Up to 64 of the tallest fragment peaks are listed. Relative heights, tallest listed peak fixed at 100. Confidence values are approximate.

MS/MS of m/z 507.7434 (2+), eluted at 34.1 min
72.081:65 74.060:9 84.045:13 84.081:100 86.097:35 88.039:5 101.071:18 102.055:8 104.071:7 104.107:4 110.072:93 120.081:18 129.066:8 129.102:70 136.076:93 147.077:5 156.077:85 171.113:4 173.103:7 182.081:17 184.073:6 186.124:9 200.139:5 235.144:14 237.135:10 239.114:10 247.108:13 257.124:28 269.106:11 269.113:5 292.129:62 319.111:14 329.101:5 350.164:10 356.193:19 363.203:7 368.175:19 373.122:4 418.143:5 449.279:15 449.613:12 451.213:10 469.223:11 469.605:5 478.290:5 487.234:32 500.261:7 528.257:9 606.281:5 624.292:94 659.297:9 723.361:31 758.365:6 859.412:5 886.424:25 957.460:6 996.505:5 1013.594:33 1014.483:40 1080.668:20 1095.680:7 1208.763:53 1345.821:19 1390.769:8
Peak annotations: y(1) +H (156.077), y(2) +T (257.124), y(3) +V (356.193), y(4) +M (487.234), y(5) +H (624.292), y(6) +V (723.361), y(7) +Y (886.424), y(8) +A (957.460), b(2) +GA (129.066), b(3) +Y (292.129), b(5) +VH (528.257), b(6) +M (659.297), b(7) +V (758.365), b(8) +T (859.412), y(2)-H2O (239.114), y(4)-H2O (469.223), y(5)-H2O (606.281), a(2) (101.071), a(5) (500.261), prec (1014.483), int VH (237.135), int HM (269.106), int VHM (368.175), imm(V) (72.081), imm(T) (74.060), imm(H) (110.072), imm(Y) (136.076)
Assignment: GAYVHMVTH [99%]
Mass error: -3.0 ppm
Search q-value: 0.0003
Order not fixed by the main ion series: none

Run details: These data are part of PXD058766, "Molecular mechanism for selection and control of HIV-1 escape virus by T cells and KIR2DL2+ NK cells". The study's record names Homo sapiens and Human immunodeficiency virus 1. Recorded for this sample: strain: CD4.221-C*12:02; material: B lymphoblastoid cells; treatment: HIV-1 NL4-3 PolV472A infection; genotype: virus Pol V472A mutant; time: 3 days post infection; extract: HLA class I peptides (W6/32 immunoprecipitation); fraction: even fraction pool. The workflow contained no protease digestion step. The experiment used Q Exactive HF as its mass spectrometer.